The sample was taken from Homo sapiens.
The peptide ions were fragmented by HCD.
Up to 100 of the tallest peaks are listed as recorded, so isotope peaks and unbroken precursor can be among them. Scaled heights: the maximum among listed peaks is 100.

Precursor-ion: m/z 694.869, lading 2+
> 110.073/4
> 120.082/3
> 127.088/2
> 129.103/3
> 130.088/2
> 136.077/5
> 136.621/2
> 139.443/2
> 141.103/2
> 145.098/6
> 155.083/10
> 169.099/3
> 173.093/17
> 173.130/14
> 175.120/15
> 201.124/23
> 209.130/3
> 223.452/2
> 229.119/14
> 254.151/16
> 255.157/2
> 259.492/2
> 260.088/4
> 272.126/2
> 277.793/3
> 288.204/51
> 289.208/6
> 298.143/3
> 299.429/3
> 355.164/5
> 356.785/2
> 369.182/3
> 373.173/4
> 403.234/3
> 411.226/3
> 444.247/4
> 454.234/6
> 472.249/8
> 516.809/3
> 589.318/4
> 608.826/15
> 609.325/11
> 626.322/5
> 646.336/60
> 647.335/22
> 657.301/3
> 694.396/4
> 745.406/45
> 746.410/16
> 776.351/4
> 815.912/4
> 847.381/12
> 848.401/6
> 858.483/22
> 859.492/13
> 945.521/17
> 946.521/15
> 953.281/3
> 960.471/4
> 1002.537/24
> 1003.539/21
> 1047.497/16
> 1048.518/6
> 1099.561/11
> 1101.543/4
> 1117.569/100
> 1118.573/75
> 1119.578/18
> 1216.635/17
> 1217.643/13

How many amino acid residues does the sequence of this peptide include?
13 residues in total.

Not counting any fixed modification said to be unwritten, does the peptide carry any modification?
Yes. Modification entry: deamidation on N4.

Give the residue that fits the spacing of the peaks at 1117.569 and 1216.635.
That is a gap of 99.066, so it matches valine (V) (residue mass 99.068).

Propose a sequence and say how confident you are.
1. ATVN[+0.9840]GSLVGWDLR - 0.99

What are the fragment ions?
175.120 y1
288.204 y2
403.234 y3
589.318 y4
646.336 y5
745.406 y6
858.483 y7
945.521 y8
1002.537 y9
1117.569 y10
1216.635 y11
608.826 y11++
173.093 b2
1101.543 b11
1099.561 y10-H2O
155.083 b2-H2O
254.151 b3-H2O
369.182 b4-H2O
626.322 b7-H2O
145.098 a2
173.130 TV-CO internal
201.124 TV internal
229.119 DL internal
260.088 N[+0.9840]GS internal
272.126 VN[+0.9840]G internal
373.173 TVN[+0.9840]G internal
255.157 b3-H2O isotope
289.208 y2 isotope
609.325 y11++ isotope
647.335 y5 isotope
746.410 y6 isotope
859.492 y7 isotope
946.521 y8 isotope
1003.539 y9 isotope
1118.573 y10 isotope
1119.578 y10 2nd isotope
1217.643 y11 isotope

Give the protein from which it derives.
Phosphoinositide 3-kinase regulatory subunit 4 (PIK3R4, Q99570), residues 1115 to 1127.

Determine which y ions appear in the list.
y1, y2, y3, y4, y5, y6, y7, y8, y9, y10 and y11.